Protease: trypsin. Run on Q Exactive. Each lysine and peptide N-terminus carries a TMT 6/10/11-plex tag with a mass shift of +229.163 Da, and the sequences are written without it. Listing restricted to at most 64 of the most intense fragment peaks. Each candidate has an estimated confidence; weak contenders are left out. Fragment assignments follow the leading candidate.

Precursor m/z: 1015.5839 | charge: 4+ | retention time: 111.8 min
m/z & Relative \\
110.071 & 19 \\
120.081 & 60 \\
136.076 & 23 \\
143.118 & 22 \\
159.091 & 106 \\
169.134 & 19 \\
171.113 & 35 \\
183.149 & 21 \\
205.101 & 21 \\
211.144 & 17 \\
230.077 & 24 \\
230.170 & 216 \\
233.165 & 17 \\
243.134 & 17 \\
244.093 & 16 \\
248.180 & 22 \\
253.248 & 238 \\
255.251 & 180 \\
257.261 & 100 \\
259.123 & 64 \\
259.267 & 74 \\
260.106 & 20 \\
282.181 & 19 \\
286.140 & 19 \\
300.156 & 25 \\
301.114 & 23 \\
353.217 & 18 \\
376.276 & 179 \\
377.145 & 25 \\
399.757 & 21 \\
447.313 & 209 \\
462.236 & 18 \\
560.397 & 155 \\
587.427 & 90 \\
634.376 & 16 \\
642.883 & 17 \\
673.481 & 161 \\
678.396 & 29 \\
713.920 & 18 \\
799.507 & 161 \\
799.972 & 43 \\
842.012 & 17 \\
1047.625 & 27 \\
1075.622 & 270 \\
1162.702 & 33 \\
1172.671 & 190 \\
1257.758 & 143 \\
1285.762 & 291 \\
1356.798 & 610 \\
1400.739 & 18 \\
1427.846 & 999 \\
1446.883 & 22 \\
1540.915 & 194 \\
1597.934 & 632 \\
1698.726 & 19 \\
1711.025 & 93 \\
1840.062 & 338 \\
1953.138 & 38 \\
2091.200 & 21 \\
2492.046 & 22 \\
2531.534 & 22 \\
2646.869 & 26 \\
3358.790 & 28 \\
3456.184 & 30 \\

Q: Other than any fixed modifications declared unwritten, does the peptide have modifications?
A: No modifications to list.

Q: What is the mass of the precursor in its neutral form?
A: Take the m/z, subtract 1.00728, multiply what remains by 4, and you get 4058.306 Da.

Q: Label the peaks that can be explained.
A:
1597.934,b11
1356.798,b8
1840.062,b13
1285.762,b7
1075.622,b5
230.170,cleaved tag
447.313,y2
1540.915,b10
1172.671,b6
376.276,y1
673.481,y4
799.507,b3
560.397,y3
1257.758,a7
159.091,immonium W
1711.025,b12
587.427,b1
120.081,immonium F
1953.138,b14
171.113,int(IG)
1162.702,y8
3358.790,y28-NH3
1047.625,a5
377.145,int(FDN)
300.156,int(GIE)
230.077,int(DN)
301.114,int(QDG)
143.118,int(IG-CO)
183.149,int(PI-CO)
260.106,int(MQ)
282.181,int(PIA)
286.140,int(DGI)
353.217,int(PIAA)
211.144,int(PI)
243.134,int(IE)
244.093,int(QD)
634.376,b7-H2O++

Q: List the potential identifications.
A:
  KPDFEPIAAIGIEIWTMQDGILFDNILIAK, probability 0.99

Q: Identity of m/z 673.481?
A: Ion: y4. m/z: 673.481. Corresponds to the last 4 residues (LIAK), charge 1+.

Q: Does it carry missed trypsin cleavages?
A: None present.

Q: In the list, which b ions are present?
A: b1, b3, b5, b6, b7, b8, b10, b11, b12, b13 and b14.

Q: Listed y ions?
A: y1, y2, y3, y4 and y8.